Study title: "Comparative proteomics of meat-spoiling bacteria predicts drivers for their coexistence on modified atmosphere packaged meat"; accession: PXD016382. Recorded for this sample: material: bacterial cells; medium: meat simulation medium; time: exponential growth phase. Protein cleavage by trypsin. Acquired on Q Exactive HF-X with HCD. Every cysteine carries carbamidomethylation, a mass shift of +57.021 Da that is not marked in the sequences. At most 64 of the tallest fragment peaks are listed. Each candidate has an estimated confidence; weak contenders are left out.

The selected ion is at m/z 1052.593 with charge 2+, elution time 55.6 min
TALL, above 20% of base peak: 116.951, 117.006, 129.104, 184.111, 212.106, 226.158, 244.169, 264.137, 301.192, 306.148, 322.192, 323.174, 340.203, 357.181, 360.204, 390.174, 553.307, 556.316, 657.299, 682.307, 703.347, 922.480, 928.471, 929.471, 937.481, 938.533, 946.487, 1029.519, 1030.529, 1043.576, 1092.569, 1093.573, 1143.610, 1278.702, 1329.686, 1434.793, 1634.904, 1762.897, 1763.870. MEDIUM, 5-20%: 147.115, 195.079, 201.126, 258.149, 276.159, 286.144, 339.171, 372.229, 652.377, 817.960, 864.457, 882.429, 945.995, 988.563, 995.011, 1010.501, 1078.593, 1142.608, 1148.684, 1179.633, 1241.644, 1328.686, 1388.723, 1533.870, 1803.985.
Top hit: EVGALTVGVVTRPFTFEGPK [firm, 99%]
Molecular formula: C97H154N24O28
Calculated monoisotopic mass: 2103.1364 Da
Matched intensity: 38%
Backbone bonds with an ion: 13 of 19
Observed mass: 2103.171 Da
Order not shown by the fragments: E1-V2, G8-V9, P13-E17
Annotation: y1-H2O = 129.104 | y1 = 147.115 | a2 = 201.126 | y2-H2O = 226.158 | y2 = 244.169 | a3 = 258.149 | b3 = 286.144 | y3 = 301.192 | b4-H2O = 339.171 | b4 = 357.181 | b6-H2O = 553.307 | b7-H2O = 652.377 | y15²⁺ = 817.960 | y8 = 922.480 | y18²⁺ = 938.533 | precursor-H2O²⁺ = 1043.576 | y9 = 1078.593 | y10 = 1179.633 | y11 = 1278.702 | y13 = 1434.793 | y14 = 1533.870 | y15 = 1634.904 | b17 = 1803.985